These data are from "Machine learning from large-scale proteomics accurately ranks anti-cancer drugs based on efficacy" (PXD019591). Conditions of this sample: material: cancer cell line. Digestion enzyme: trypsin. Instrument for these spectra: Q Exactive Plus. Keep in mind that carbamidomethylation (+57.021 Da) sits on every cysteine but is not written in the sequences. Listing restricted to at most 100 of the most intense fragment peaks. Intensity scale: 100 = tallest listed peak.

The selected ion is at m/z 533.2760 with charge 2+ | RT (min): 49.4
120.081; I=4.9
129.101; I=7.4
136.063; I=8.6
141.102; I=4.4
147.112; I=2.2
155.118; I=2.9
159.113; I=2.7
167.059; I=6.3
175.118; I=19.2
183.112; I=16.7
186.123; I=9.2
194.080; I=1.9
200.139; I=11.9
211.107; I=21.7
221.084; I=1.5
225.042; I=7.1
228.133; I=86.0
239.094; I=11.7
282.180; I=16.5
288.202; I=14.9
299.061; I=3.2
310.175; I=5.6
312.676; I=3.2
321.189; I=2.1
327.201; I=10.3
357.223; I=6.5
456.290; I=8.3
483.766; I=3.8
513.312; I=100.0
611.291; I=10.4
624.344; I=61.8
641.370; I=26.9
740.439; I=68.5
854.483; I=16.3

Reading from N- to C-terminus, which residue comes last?
R, arginine.

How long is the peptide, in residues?
9 residues in total.

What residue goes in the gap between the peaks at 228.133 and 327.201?
A difference of 99.068 is observed; it matches valine (V), residue mass 99.068.

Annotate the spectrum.
175.118 → y1 +R
288.202 → y2 +L
611.291 → y5 +GVS(ph)
228.133 → b2 +LN
327.201 → b3 +V
357.223 → y3-H3PO4
456.290 → y4-H3PO4
513.312 → y5-H3PO4
641.370 → y6-H3PO4
321.189 → y6-H3PO4++
740.439 → y7-H3PO4
854.483 → y8-H3PO4
211.107 → b2-NH3
310.175 → b3-NH3
200.139 → a2

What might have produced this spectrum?
LNVQGVS(ph)LR (0.99)

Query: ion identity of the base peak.
m/z 513.312 is labelled y5-H3PO4, which refers to the last 5 residues (GVSLR), charge 1+ after loss of phosphoric acid.